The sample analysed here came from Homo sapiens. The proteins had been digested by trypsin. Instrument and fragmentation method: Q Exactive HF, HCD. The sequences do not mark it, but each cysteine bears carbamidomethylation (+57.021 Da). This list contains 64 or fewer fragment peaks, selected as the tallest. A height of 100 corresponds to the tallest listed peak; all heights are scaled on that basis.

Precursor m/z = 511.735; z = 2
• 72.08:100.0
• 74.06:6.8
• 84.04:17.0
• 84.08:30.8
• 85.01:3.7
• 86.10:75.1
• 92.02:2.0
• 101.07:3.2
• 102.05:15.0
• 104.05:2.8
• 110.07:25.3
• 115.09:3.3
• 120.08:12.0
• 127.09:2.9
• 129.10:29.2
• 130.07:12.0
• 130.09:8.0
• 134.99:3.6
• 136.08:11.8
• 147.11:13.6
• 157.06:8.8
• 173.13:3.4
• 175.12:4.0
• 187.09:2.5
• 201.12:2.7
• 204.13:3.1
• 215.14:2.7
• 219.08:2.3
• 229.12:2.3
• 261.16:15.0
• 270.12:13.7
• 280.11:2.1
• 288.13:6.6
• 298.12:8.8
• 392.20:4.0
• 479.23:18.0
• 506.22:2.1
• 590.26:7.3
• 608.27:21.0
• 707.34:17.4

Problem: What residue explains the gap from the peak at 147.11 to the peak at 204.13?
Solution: The two peaks differ by 57.02; this matches glycine (G), residue mass 57.02.

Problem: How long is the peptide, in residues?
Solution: A total of 9 residues.

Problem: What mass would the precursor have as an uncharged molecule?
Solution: The value is 1021.455 Da, the product of (m/z − 1.00728) and 2.

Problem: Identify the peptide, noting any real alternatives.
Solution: EWVESMGGK (confidence 99%)

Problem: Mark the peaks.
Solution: [(72.08, "immonium V"), (84.04, "immonium E-H2O"), (84.08, "immonium K-NH3"), (102.05, "a1"), (104.05, "immonium M"), (129.10, "y1-H2O"), (130.09, "y1-NH3"), (147.11, "y1"), (201.12, "internal VE-CO"), (204.13, "y2"), (219.08, "internal SM"), (229.12, "internal VE"), (261.16, "y3"), (288.13, "a2"), (298.12, "b2-H2O"), (392.20, "y4"), (479.23, "y5"), (590.26, "y6-H2O"), (608.27, "y6"), (707.34, "y7")]

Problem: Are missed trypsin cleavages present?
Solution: It has none.

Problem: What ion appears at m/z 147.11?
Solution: The identity of the m/z 147.11 peak is y1: the last residue (K), charge 1+.

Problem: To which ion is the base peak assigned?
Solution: The identity of the m/z 72.08 peak is immonium V: the immonium ion of valine.

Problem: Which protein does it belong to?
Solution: Putative protein FAM10A5 (ST13P5, Q8NFI4), residues 33 to 41; number of other genes with the same peptide: 1.